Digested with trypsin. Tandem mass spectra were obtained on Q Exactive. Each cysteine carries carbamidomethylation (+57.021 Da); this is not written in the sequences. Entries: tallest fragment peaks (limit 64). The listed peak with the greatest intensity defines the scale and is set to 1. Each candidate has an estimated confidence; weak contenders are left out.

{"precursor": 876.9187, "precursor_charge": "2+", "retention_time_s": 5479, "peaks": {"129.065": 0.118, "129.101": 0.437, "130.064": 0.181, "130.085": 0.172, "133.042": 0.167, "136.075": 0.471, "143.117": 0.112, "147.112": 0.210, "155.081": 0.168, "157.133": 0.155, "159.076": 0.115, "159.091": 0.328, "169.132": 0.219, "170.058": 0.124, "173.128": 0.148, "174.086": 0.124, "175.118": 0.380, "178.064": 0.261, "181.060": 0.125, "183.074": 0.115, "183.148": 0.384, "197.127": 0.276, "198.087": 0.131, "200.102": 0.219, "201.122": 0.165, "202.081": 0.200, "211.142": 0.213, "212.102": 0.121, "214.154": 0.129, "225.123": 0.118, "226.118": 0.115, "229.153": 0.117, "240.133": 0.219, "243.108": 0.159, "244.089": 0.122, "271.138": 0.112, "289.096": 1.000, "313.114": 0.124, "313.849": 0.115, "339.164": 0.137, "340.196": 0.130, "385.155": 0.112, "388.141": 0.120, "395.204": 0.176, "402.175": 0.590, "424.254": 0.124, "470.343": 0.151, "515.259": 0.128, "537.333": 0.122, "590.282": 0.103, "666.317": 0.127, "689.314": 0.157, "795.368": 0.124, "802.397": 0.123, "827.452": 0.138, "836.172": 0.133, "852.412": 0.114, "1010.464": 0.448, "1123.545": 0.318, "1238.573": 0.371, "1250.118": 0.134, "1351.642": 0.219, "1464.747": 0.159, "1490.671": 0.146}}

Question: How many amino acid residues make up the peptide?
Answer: 15 residues.

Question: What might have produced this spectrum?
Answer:
1) CQLIDLGTWAAEGYR - 99%

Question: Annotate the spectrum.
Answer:
* 133.042 = a_1
* 136.075 = Y immonium
* 159.076 = int(GT)
* 159.091 = W immonium
* 175.118 = y_1
* 289.096 = b_2
* 385.155 = b_3-NH3
* 395.204 = y_3
* 402.175 = b_3
* 515.259 = b_4
* 666.317 = y_6
* 852.412 = y_7
* 1010.464 = y_9
* 1123.545 = y_10
* 1238.573 = y_11
* 1351.642 = y_12
* 1464.747 = y_13

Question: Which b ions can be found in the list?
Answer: b2, b3 and b4.